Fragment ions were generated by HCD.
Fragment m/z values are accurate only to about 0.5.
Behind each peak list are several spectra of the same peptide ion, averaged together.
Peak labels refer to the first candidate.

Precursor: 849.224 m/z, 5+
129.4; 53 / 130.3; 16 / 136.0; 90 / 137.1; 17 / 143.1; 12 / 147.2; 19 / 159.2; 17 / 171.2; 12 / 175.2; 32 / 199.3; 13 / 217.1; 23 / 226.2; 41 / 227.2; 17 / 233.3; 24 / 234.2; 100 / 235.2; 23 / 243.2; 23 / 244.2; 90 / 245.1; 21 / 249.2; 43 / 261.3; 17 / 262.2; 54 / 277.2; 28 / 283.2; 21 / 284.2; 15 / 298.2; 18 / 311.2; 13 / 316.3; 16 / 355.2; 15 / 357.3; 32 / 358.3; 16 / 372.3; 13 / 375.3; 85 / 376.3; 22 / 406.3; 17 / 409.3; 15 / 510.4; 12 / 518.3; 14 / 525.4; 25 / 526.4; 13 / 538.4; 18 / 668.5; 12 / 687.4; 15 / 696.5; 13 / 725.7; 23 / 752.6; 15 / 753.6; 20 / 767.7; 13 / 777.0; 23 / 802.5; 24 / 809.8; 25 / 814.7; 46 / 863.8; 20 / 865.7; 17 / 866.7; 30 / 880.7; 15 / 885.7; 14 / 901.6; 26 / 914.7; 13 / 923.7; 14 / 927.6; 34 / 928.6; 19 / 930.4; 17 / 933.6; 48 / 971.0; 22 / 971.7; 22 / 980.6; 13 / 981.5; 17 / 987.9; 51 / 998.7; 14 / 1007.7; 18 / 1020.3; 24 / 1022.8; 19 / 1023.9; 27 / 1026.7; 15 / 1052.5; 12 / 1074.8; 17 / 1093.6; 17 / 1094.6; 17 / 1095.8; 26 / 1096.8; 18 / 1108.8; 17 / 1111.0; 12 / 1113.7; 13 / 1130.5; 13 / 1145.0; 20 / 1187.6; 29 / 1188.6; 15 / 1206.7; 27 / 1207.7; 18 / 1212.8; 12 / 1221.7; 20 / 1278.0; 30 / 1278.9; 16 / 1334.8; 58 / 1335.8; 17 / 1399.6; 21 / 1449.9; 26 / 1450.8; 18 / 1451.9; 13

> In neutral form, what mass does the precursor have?
4241.084 Da = 5 × (m/z − 1.00728).

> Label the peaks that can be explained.
147.2 -> y1 +K, 244.2 -> y2 +P, 357.3 -> y3 +I, 880.7 -> y7, 1108.8 -> y9 +ID, 1449.9 -> y12 +PED, 725.7 -> y12^2, 987.9 -> y17^2, 1145.0 -> y19^2 +WK, 1399.6 -> y24^2, 933.6 -> y24^3, 262.2 -> b2 +NF, 375.3 -> b3 +I, 538.4 -> b4 +Y, 226.2 -> y2-18, 1334.8 -> y11-18, 234.2 -> a2, 136.0 -> immonium Y, 159.2 -> immonium W, 376.3 -> b3 M+1, 1335.8 -> y11-18 M+1, 1450.8 -> y12 M+1

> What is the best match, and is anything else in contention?
NFIYIENQYFLGSSYDWKPEGIKPEDIDC(cam)LHLIPK
Reliability: high, 99%
Could also be: nothing close

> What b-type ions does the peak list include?
b2, b3 and b4.

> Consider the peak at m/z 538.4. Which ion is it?
Ion b4 is the peak at m/z 538.4: the first 4 residues (NFIY), charge 1+.